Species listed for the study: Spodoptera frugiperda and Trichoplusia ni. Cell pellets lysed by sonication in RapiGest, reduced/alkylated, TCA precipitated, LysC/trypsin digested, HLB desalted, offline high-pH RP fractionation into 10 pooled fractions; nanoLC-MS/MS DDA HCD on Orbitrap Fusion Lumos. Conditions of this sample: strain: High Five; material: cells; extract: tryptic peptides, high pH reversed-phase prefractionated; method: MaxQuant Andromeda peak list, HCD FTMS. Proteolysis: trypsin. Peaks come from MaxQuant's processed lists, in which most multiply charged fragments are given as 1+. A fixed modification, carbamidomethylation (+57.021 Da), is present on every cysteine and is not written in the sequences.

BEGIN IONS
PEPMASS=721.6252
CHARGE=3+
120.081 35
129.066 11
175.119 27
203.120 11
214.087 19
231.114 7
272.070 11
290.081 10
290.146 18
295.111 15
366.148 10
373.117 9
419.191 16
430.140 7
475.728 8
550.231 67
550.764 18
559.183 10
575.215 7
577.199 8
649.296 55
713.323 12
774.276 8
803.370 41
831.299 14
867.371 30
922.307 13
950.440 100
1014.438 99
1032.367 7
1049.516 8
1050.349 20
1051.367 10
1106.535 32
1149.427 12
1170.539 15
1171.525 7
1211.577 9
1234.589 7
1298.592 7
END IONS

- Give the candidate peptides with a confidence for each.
  ECTGEQCGAGVFM(+15.99)AVMEDR (99%)

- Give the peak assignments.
  y8-64: 950.440
y8: 1014.438
y4: 550.231
y5: 649.296
y7-64: 803.370
Imm-F: 120.081
y10-64: 1106.535
y7: 867.371
y1: 175.119
b10: 1050.349
y2: 290.146
y3: 419.191
internal-FM(+15.99): 295.111
y10: 1170.539
b8: 922.307
b11: 1149.427
b2-18: 272.070
internal-GA: 129.066
b2: 290.081
b5-18: 559.183
internal-FM(+15.99)A: 366.148
b3-18: 373.117
b5: 577.199
y9-64: 1049.516
y12-64: 1234.589
b4-18: 430.140
b10-18: 1032.367
y12: 1298.592

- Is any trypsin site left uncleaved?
  Missed cleavages: none.